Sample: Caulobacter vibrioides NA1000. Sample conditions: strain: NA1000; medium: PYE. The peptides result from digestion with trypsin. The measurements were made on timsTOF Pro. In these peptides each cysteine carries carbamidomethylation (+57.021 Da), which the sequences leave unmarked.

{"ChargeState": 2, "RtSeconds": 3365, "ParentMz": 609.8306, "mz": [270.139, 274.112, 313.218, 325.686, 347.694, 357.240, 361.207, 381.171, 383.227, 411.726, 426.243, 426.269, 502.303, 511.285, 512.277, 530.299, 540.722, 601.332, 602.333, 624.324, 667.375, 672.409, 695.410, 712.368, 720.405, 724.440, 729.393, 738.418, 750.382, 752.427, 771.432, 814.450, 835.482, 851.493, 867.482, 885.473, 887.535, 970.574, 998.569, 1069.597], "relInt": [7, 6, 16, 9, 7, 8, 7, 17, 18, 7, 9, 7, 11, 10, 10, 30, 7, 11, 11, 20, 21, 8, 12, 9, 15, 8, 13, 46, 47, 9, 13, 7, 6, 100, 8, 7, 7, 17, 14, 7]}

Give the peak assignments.
* 750.382 = y7
* 667.375 = b7
* 738.418 = b8 +A
* 851.493 = b9 +L
* 998.569 = b10 +F
* 1069.597 = b11 +A
* 720.405 = b8-H2O
* 970.574 = a10
* 383.227 = int(PTAL)
* 530.299 = int(PTALF)
* 601.332 = int(PTALFA)

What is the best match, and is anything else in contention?
1. LAGVQPTALFAM [99%]

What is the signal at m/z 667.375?
m/z 667.375 is labelled b7, which refers to the first 7 residues (LAGVQPT), charge 1+.

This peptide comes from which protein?
N-succinylarginine dihydrolase 1 (astB1, Q9AAL4), residues 217 to 228.

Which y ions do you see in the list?
y7.

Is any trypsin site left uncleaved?
There are none.